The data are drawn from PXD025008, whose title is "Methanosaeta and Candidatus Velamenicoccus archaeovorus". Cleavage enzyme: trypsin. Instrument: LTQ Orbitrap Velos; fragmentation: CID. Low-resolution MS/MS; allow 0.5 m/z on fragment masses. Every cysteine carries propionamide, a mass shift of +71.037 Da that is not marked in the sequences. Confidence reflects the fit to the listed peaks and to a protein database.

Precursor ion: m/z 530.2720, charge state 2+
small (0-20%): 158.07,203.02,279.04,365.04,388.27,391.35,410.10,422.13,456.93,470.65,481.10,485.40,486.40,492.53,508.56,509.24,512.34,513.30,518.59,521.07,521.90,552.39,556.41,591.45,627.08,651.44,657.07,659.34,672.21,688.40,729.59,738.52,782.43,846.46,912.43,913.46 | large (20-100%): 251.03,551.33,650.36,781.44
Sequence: FMMVYQLK
Confidence in the match: near certain, 99%
PTMs: none
Bonds covered: 5 of 7
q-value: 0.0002
Neutral mass: 1058.529 Da
Order not shown by the fragments: Q6-K8
Labelled peaks: 781.44 y6+, 251.03 a2+, 551.33 y4+, 650.36 y5+, 279.04 b2+, 782.43 y6+ M+1, 509.24 b4+, 410.10 b3+, 391.35 y6++, 651.44 y5+ M+1, 912.43 y7+, 456.93 y7++, 552.39 y4+ M+1, 672.21 b5+, 388.27 y3+